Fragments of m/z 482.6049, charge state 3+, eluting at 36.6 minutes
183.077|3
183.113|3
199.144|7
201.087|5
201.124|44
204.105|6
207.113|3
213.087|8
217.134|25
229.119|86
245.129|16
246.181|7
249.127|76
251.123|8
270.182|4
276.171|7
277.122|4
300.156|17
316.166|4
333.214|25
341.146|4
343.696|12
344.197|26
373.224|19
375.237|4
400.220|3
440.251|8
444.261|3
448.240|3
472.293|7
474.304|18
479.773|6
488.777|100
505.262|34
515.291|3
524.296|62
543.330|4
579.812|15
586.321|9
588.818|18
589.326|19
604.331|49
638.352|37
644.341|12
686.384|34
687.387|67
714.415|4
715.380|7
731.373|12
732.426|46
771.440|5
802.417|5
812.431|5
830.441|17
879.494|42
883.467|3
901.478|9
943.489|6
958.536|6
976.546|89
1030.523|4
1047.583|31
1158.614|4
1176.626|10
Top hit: AVVEAPFKVGDSVK 99%
Chemical formula: C66H108N16O20 | Monoisotopic mass: 1444.7926 Da | Precursor mass error: +0.2 ppm | Cleavages seen: 11 of 13 | Protein: Transcription termination/antitermination protein NusG (nusG, Q8KG20) | Location: 130-143 | Species: Chlorobaculum tepidum | Measured neutral mass: 1444.793 Da
Assigned peaks:
- 246.181: y2
- 333.214: y3
- 448.240: y4
- 505.262: y5
- 604.331: y6
- 732.426: y7
- 879.494: y8
- 440.251: y8++
- 976.546: y9
- 488.777: y9++
- 1047.583: y10
- 524.296: y10++
- 1176.626: y11
- 588.818: y11++
- 638.352: y12++
- 270.182: b3
- 586.321: y6-H2O
- 714.415: y7-H2O
- 958.536: y9-H2O
- 479.773: y9-H2O++
- 515.291: y10-H2O++
- 1158.614: y11-H2O
- 579.812: y11-H2O++
- 183.077: int(EA-H2O)
- 199.144: int(VV)
- 201.087: int(EA)
- 201.124: int(VE-CO)
- 217.134: int(PF-CO)
- 229.119: int(VE)
- 245.129: int(PF)
- 276.171: int(FK)
- 300.156: int(VEA)
- 316.166: int(APF)
- 373.224: int(PFK)
- 375.237: int(FKV)
- 400.220: int(KVGD)
- 444.261: int(APFK)
- 472.293: int(PFKV)
- 644.341: int(PFKVGD)

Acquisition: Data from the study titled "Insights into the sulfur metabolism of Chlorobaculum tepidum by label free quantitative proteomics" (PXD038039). Sample from Chlorobaculum tepidum TLS. Cleavage enzyme: trypsin. Fragmentation: HCD.